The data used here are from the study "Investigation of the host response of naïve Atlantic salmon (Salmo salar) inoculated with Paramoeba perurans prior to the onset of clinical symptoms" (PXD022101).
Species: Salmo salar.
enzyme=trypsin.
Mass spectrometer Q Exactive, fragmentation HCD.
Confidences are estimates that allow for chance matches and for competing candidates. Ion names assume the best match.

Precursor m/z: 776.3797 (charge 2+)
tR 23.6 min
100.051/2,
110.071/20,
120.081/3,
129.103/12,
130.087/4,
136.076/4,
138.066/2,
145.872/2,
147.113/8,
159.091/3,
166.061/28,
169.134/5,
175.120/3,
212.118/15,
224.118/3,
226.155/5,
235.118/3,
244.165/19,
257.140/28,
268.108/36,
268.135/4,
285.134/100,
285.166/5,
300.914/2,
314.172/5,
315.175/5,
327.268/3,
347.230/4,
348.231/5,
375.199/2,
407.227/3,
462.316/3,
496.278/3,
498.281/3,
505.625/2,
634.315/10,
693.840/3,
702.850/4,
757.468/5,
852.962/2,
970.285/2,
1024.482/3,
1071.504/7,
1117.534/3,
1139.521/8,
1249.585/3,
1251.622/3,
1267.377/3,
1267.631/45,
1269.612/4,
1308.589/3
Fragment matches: 147.113 -> y1 +K | 244.165 -> y2 +P | 407.227 -> y3 +Y | 1071.504 -> y10 | 1267.631 -> y12 +PV | 634.315 -> y12^2+ | 702.850 -> y13^2+ +H | 285.134 -> b2 +FH | 1308.589 -> b12 | 129.103 -> y1-H2O | 130.087 -> y1-NH3 | 226.155 -> y2-H2O | 693.840 -> y13-H2O^2+ | 257.140 -> a2 | 235.118 -> internal HP | 110.071 -> immonium H | 120.081 -> immonium F | 136.076 -> immonium Y
Best match: FHPVSGEVNGVYPK with a sodium ion in place of a proton (+21.982 Da); the site is not settled - 40%